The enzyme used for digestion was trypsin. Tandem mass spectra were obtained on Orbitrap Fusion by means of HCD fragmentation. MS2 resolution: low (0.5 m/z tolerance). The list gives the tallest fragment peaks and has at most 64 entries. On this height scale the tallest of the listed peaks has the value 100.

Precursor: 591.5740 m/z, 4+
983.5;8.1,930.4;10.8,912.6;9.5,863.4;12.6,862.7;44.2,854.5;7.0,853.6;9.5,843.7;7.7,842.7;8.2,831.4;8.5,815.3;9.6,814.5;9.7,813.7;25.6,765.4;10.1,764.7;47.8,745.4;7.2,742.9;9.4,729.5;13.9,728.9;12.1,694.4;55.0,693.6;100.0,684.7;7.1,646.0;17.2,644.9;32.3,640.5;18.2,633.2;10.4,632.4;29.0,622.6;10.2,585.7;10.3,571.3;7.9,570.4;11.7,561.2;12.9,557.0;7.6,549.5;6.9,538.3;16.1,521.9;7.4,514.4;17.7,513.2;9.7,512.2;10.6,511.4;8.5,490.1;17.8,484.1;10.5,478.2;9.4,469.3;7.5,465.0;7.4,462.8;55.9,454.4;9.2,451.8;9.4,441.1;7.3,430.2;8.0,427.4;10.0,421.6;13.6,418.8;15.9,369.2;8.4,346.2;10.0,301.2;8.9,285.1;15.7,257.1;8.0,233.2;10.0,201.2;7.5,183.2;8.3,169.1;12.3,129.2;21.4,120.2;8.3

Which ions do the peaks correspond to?
imm F (120.2), a2 or b5^2+ (257.1), b2 (285.1), b7^2+ (369.2), b8^2+ (418.8), b9^2+ (454.4), y14^3+ (462.8), b10^2+ (490.1), y10^2+ (511.4), b5 (512.2), b11^2+ (538.3), b13^2+ (622.6), b6 (640.5), y13^2+ (644.9), y14^2+ (693.6), y15^2+ (728.9), y23^3+ (742.9), y16^2+ (764.7), y18^2+ (862.7), y20^2+ (983.5)

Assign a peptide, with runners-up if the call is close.
HFGGLKPVAAPPAVAGVYGGGERR
Probability correct: 99%

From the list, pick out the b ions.
b2, b5, b6, b7, b8, b9, b10, b11 and b13.